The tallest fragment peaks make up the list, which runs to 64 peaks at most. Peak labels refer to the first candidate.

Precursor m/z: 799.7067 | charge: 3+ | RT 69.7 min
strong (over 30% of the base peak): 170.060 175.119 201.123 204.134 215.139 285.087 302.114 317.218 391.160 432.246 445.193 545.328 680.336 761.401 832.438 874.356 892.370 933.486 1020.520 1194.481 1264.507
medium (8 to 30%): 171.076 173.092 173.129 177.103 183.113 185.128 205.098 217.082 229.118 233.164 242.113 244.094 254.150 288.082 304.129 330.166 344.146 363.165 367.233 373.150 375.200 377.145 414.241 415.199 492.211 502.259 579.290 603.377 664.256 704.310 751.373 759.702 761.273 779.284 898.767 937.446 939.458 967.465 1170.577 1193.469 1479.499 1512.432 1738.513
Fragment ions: AT internal = 173.092, LS-CO internal = 173.129, a2 = 177.103, LS-H2O internal = 183.113, AL internal = 185.128, LS internal = 201.123, y2 = 204.134, b2 = 205.098, TD internal = 217.082, DL internal = 229.118, GN(deam)A internal = 244.094, GDD internal = 288.082, b3-H2O = 302.114, y3 = 317.218, TDL internal = 330.166, DDL internal = 344.146, a4 = 363.165, b4-H2O = 373.150, b4 = 391.160, DLW internal = 415.199, y4 = 432.246, TDLD internal = 445.193, b5 = 492.211, y5 = 545.328, b7 = 664.256, b8-H2O = 761.273, y7 = 761.401, b8 = 779.284, y8 = 832.438, b9-H2O = 874.356, b9 = 892.370, y9 = 933.486, y10 = 1020.520, b11 = 1193.469, b12 = 1264.507
Leading candidate: FGN(deam)ATGDDLWDALSTATDLDIGK
Certainty: fairly high, 95%
Elemental formula: C104H157N25O40
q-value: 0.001
Measured neutral mass: 2396.098 Da
Order taken from the database: F1-G2, N3-A4, G6-D7, W10-D11, T17-D18, G22-K23

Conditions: Proteins were cut into peptides with trypsin. Data were collected with HCD fragmentation on Q Exactive.